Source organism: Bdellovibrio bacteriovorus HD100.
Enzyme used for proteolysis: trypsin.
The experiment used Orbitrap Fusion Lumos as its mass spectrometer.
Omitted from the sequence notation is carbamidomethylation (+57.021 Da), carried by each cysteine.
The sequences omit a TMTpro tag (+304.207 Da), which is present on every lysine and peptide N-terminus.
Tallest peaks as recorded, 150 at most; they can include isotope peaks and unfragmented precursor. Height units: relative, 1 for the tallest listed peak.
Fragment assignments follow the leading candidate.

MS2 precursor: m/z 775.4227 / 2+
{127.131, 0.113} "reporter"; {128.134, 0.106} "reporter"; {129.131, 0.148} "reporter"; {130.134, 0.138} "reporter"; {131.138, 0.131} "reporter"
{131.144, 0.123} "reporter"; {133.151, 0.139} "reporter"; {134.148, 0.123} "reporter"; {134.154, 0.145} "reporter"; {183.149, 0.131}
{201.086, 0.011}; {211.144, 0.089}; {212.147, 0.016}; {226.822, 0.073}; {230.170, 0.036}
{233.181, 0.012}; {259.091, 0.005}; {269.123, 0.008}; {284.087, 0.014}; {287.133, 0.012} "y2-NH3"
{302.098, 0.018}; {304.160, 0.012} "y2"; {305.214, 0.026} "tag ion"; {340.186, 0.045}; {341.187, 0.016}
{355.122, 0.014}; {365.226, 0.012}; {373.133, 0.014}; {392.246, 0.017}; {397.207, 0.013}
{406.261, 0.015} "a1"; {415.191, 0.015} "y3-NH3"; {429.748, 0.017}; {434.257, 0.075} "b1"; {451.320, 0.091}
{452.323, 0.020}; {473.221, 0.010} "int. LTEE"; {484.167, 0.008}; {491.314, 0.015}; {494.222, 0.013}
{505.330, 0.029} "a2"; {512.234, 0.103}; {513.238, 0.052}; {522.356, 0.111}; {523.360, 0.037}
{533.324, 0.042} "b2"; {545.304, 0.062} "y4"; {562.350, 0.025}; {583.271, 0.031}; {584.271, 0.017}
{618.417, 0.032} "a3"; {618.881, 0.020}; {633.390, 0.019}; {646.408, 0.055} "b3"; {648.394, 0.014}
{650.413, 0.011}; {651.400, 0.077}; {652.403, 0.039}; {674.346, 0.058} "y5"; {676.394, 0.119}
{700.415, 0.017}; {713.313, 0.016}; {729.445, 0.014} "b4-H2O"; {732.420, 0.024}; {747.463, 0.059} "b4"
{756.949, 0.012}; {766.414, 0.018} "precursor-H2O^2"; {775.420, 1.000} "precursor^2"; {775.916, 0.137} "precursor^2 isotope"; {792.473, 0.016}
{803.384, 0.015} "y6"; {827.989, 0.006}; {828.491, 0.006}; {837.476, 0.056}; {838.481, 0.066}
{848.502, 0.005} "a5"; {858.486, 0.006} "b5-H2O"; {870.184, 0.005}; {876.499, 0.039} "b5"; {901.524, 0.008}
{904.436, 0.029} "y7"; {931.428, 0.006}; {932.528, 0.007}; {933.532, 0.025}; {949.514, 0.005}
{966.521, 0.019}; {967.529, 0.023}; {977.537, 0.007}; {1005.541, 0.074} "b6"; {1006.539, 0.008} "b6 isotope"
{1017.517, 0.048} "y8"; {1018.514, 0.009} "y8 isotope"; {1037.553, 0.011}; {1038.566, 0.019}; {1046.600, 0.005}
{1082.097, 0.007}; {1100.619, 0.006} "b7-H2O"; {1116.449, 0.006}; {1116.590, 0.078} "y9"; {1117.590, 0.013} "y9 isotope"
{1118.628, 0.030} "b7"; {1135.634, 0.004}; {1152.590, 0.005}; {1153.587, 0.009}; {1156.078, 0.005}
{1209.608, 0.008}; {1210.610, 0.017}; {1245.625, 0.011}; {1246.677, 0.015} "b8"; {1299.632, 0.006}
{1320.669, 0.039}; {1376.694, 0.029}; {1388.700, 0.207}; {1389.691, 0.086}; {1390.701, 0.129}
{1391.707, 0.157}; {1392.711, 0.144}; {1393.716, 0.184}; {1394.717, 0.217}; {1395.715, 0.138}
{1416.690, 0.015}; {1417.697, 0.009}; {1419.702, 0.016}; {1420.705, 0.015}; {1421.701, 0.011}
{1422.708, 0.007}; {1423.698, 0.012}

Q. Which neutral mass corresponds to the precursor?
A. The neutral mass is 1548.831 Da, from (m/z − 1.00728) × 2.

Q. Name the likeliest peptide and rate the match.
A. {"EVLTEELQER": "99%"}

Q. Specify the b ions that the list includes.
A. b1, b2, b3, b4, b5, b6, b7 and b8.

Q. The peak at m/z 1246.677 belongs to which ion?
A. The peak at m/z 1246.677 is b8: the first 8 residues (EVLTEELQ), charge 1+.